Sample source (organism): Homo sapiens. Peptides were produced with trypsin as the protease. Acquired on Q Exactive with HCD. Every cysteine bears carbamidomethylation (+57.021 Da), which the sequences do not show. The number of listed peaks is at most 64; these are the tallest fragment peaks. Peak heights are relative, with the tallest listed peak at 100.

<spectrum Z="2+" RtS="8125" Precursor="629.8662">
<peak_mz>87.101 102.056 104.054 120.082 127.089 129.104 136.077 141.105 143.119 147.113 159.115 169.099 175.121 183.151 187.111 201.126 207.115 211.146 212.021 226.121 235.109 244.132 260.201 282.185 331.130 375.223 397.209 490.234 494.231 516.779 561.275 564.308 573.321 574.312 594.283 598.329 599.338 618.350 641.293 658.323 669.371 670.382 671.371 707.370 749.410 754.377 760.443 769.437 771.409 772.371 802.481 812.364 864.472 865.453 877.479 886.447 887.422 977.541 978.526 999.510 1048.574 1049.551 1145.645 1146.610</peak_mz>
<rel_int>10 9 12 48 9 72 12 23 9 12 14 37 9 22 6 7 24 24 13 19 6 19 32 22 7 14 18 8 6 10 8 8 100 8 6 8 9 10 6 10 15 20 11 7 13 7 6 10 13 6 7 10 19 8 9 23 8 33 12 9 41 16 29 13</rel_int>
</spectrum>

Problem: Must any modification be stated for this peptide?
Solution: No, nothing to report.

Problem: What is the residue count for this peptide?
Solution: 11 residues.

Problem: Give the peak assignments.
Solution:
- 260.201: y2
- 375.223: y3
- 749.410: y6
- 977.541: y8
- 1048.574: y9
- 1145.645: y10
- 573.321: y10²⁺
- 211.146: b2
- 282.185: b3
- 771.409: b7
- 999.510: b9
- 564.308: b10²⁺
- 618.350: y5-NH3
- 754.377: b7-NH3
- 183.151: a2
- 397.209: int PALD
- 490.234: int LDNF
- 658.323: int PALDNF
- 120.082: F immonium

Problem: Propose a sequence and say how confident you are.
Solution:
#1 IPALDNFLDKL - 99%